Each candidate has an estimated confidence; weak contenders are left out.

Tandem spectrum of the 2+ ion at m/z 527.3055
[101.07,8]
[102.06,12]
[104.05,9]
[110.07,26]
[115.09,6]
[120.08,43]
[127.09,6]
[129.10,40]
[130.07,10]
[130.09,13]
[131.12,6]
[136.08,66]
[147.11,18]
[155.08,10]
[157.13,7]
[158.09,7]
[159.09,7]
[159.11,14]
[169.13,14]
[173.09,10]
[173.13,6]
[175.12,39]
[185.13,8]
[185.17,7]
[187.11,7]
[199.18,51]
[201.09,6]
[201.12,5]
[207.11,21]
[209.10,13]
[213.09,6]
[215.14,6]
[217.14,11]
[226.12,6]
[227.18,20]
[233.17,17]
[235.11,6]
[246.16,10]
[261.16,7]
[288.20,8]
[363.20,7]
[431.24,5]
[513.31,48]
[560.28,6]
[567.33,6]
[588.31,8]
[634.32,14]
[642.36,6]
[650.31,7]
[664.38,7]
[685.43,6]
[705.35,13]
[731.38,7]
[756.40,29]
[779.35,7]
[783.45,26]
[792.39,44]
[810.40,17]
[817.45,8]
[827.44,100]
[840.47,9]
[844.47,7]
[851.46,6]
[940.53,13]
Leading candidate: ILANEPQLR (99%)
Calculated mass: 1052.5978 Da; Cleavages seen: 7 of 8; Neutral mass: 1052.596 Da; Stretches of unproven order: P6-Q7
Fragment matches: 175.12 (y1); 288.20 (y2); 513.31 (y4); 642.36 (y5); 756.40 (y6); 827.44 (y7); 940.53 (y8); 227.18 (b2); 158.09 (y1-NH3); 810.40 (y7-NH3); 199.18 (a2); 101.07 (immonium Q); 102.06 (immonium E)

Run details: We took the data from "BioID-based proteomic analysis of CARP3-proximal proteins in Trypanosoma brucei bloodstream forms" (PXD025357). The sample under study is from Trypanosoma brucei. BioID streptavidin enrichment; short SDS-PAGE single band, reduction, alkylation, in-gel trypsin digest; nanoLC C18 108 min gradient on Q Exactive, positive mode, top-12 data-dependent HCD. Sample details: material: cells; time: bloodstream form. Digestion of the proteins employed trypsin. Instrument of acquisition: Q Exactive. Fragments with a clear isotope pattern were recalculated as singly charged ions.